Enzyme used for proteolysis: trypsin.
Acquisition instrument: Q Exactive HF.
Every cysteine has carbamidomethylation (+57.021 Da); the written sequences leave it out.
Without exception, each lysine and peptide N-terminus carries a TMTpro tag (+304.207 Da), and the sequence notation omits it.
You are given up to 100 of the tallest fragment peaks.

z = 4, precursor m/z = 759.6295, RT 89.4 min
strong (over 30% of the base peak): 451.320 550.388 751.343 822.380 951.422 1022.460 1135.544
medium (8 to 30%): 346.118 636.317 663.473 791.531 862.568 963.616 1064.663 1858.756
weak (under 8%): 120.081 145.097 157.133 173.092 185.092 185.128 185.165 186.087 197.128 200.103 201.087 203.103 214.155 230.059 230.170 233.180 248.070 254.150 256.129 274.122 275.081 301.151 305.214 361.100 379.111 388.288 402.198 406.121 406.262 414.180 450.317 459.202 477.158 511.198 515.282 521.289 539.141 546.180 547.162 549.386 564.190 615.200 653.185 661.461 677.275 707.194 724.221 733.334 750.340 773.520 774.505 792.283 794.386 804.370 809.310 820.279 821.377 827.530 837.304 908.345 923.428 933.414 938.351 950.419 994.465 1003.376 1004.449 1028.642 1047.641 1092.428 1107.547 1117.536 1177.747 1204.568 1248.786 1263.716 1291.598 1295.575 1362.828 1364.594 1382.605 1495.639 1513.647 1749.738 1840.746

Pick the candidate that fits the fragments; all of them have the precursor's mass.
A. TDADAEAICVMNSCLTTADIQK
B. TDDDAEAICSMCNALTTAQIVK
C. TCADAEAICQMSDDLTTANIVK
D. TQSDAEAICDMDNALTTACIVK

B, which is TDDDAEAICSMCNALTTAQIVK.

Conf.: confident, 99%
Annotated peaks: 145.097 = int TA-28 | 157.133 = int AI-28 | 173.092 = int TA | 185.092 = int TT-18 | 185.128 = int AI | 186.087 = int NA | 200.103 = int AQ | 201.087 = int AE | 203.103 = int TT | 230.059 = int CS-18 | 248.070 = int CS | 274.122 = int IC | 275.081 = int CN | 301.151 = int TAQ | 305.214 = cleaved tag | 346.118 = int CNA | 361.100 = int CSM-18 | 379.111 = int CSM | 402.198 = int TTAQ | 406.121 = int MCN | 406.262 = b1 | 451.320 = y1 | 459.202 = int CNAL | 477.158 = int MCNA | 521.289 = b2 | 539.141 = int CSMC | 550.388 = y2 | 636.317 = b3 | 663.473 = y3 | 733.334 = b4-18 | 751.343 = b4 | 773.520 = y4-18 | 774.505 = y4-17 | 791.531 = y4 | 794.386 = a5 | 804.370 = b5-18 | 822.380 = b5 | 862.568 = y5 | 923.428 = a6 | 933.414 = b6-18 | 951.422 = b6 | 963.616 = y6 | 994.465 = a7 | 1004.449 = b7-18 | 1022.460 = b7 | 1047.641 = y7-17 | 1064.663 = y7 | 1107.547 = a8 | 1117.536 = b8-18 | 1135.544 = b8 | 1177.747 = y8 | 1248.786 = y9 | 1295.575 = b9 | 1362.828 = y10 | 1364.594 = b10-18 | 1382.605 = b10 | 1495.639 = b11-18 | 1513.647 = b11 | 1840.746 = b14-18 | 1858.756 = b14